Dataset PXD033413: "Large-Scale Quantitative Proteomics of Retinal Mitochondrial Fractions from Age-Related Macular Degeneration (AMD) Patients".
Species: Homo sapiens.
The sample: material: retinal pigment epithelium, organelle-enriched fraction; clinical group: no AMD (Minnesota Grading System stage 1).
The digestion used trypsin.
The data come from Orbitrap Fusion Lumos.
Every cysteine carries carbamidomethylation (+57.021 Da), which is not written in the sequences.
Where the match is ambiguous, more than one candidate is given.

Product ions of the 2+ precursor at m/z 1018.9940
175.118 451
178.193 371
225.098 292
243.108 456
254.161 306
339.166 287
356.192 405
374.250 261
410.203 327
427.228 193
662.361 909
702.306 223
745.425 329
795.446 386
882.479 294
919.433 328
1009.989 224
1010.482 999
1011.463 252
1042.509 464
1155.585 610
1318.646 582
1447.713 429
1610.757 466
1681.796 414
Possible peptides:
1) QNIAYEYLCHLEEAKR, probability 99%
Formula: C89H137N25O28S | Theoretical neutral mass: 2035.9786 Da | Precursor error: -2.5 ppm | Explained intensity: 71% | Backbone bonds with an ion: 10 of 15 | Protein: Ras GTPase-activating-like protein IQGAP2 (IQGAP2, Q13576) | Position in protein: 34-49 | Protein's organism: Homo sapiens
Marked peaks:
- y1, 175.118
- b2-H2O, 225.098
- b2, 243.108
- b3-NH3, 339.166
- b3, 356.192
- y3, 374.250
- b4-NH3, 410.203
- b4, 427.228
- b6-NH3, 702.306
- y6, 745.425
- y7, 882.479
- prec-H2O^2, 1009.989
- prec-NH3^2, 1010.482
- y8, 1042.509
- y9, 1155.585
- y10, 1318.646
- y12, 1610.757
- y13, 1681.796